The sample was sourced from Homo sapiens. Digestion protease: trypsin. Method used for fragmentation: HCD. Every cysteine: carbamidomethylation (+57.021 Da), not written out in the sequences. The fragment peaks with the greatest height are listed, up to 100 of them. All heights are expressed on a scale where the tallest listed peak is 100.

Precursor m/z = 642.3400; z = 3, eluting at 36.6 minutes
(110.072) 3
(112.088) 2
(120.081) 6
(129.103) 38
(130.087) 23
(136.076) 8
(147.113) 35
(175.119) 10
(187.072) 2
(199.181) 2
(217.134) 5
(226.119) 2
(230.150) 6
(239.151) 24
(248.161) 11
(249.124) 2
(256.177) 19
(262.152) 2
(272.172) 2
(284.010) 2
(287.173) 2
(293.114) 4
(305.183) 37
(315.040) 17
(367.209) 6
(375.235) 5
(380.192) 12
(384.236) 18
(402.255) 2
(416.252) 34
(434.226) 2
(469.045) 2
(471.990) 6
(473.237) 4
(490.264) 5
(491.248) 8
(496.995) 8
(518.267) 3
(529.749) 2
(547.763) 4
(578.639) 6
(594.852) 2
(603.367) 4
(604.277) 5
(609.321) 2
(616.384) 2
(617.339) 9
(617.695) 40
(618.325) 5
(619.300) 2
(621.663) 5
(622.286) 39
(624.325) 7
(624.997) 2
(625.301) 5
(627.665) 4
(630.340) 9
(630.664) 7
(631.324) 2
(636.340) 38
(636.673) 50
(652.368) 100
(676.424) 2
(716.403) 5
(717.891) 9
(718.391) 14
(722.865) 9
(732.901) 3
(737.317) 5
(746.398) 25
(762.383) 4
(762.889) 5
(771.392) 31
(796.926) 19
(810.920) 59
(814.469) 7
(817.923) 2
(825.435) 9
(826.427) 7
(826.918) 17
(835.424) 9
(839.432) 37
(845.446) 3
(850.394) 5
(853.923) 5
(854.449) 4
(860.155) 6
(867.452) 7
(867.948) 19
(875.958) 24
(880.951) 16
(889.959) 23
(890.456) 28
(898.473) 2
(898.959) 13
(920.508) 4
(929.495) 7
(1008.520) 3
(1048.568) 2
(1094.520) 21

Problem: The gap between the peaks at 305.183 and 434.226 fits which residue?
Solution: gap=129.043; residue=glutamate (E); residue mass=129.043

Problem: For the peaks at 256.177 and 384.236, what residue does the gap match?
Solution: The gap is 128.059, which matches glutamine (Q), residue mass 128.059.

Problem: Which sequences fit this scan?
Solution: VRQPPPRPFLDMGEGTK - firm, 99%

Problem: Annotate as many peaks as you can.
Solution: [(112.088, "Imm-R-NH3"), (120.081, "Imm-F"), (129.103, "y1-H2O"), (130.087, "y1-NH3"), (147.113, "y1"), (187.072, "internal GE"), (226.119, "internal QP"), (230.150, "y2-H2O"), (239.151, "b2-NH3"), (248.161, "y2"), (256.177, "b2"), (287.173, "y3-H2O"), (305.183, "y3"), (367.209, "b3-NH3"), (384.236, "b3"), (416.252, "b7²⁺"), (434.226, "y4"), (473.237, "y5-H2O"), (491.248, "y5"), (547.763, "y10²⁺"), (594.852, "b10²⁺"), (604.277, "y6-H2O"), (609.321, "y16³⁺"), (622.286, "y6"), (636.340, "p-H2O³⁺"), (636.673, "p-H2O³⁺ M+1"), (652.368, "b11²⁺"), (717.891, "b12²⁺"), (718.391, "b12²⁺ M+1"), (722.865, "y13²⁺"), (737.317, "y7"), (746.398, "b13²⁺"), (762.383, "y14-H2O²⁺"), (762.889, "y14-H2O²⁺ M+1"), (771.392, "y14²⁺"), (810.920, "b14²⁺"), (814.469, "b7-NH3"), (826.918, "y15-NH3²⁺"), (835.424, "y15²⁺"), (839.432, "b15²⁺"), (850.394, "y8"), (880.951, "b16-H2O²⁺"), (889.959, "b16²⁺"), (890.456, "b16²⁺ M+1"), (1094.520, "y10")]